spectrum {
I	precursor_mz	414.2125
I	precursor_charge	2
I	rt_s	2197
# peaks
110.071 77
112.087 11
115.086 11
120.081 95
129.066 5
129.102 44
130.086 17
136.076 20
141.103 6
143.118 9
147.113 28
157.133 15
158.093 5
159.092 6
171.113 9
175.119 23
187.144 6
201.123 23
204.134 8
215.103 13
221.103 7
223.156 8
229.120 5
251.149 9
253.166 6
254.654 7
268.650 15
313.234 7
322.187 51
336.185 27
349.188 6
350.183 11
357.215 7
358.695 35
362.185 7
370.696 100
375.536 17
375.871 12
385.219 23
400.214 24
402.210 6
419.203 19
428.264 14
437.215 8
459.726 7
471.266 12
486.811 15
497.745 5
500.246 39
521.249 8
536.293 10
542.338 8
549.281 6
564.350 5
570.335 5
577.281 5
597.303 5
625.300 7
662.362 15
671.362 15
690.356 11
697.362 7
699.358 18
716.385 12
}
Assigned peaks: y1 +R (175.119) | y5 (577.281) | y6 +L (690.356) | b2 +HL (251.149) | b3 +A (322.187) | b4 +D (437.215) | y1-17 (158.093) | b4-18 (419.203) | a2 (223.156) | immonium H (110.071) | immonium R-17 (112.087)
Proposed peptide: HLADCIR 95%
Mods: none
Formula: C34H58N12O10S
Precursor mass error: -1.8 ppm
Intensity explained: 21%
Bond coverage: 5 of 6
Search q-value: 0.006

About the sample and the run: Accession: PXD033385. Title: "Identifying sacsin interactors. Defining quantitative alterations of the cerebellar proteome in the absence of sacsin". Species in the dataset: Homo sapiens and Mus musculus. Conditions of this sample: strain: C57BL/6; material: cerebellum; genotype: Sacs knockout; extract: whole tissue lysate (8 M urea); method: Orbitrap Exploris 480. The enzyme used for digestion was trypsin. MS2 fragmentation method: HCD.